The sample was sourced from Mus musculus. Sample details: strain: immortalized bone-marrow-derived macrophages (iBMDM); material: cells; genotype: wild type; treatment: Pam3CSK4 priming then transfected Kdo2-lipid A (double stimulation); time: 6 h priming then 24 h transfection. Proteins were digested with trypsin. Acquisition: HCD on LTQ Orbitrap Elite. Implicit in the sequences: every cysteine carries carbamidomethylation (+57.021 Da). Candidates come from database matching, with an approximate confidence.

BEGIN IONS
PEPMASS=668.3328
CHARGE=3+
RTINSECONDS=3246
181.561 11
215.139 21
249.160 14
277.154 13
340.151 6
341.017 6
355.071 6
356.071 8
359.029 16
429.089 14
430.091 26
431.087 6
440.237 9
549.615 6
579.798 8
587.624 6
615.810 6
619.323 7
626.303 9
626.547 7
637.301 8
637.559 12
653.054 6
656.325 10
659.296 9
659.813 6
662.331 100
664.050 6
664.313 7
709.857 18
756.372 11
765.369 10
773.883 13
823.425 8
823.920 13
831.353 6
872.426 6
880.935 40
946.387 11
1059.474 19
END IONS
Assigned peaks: a2 (215.14), b3-H2O (340.15), y3 (440.24), y14³⁺ (587.62), b10-NH3²⁺ (615.81), y10-H2O²⁺ (619.32), prec-H2O³⁺ (662.33), y11²⁺ (709.86), y6 (756.37), y12-NH3²⁺ (765.37), y12²⁺ (773.88), y13²⁺ (823.43), y13²⁺ isotope (823.92), y14-NH3²⁺ (872.43), y14²⁺ (880.94)
ID: EIDVQYKEELSTQHQR (prob. 0.90)
Chemical formula: C85H135N25O31; Precursor error: +0.5 ppm; Intensity explained: 52%; Cleavages seen: 6 of 15